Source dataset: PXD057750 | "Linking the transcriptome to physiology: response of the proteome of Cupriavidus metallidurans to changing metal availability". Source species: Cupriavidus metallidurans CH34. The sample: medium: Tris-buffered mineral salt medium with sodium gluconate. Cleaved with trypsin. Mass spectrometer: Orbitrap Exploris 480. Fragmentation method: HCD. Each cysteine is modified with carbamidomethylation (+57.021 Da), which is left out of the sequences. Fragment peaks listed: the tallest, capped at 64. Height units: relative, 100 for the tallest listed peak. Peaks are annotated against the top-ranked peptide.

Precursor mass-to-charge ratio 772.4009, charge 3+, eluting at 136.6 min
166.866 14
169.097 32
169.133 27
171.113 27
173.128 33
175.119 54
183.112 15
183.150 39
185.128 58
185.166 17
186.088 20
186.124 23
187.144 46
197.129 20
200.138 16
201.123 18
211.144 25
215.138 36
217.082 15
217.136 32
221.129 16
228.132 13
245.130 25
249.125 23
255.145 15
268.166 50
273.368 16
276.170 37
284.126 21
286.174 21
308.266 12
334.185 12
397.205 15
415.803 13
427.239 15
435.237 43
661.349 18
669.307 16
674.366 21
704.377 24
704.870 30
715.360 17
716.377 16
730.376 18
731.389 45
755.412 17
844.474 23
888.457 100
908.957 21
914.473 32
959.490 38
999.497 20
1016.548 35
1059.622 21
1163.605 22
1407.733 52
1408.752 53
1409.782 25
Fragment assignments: [(175.12, "y1"), (435.24, "y3"), (888.46, "y7"), (1016.55, "y8"), (1163.61, "y9"), (1407.73, "y11"), (704.38, "y11^2"), (185.13, "b2"), (286.17, "b3"), (255.15, "y2-NH3"), (268.17, "b3-H2O")]
Possible identities: {"ALTLTFTCPFFKPQLDYPR": "probable"}
Modifications: only the fixed ones
Molecular formula: C110H163N25O28S
Cleavages seen: 8 of 18
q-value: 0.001
Source protein: Phytanoyl-CoA dioxygenase (Rmet_5239, Q1LCM8)
Residues: 196-214
Organism: Cupriavidus metallidurans
Order not shown by the fragments: A1-L2, L4-C8, P9-F10, P13-D16, Y17-P18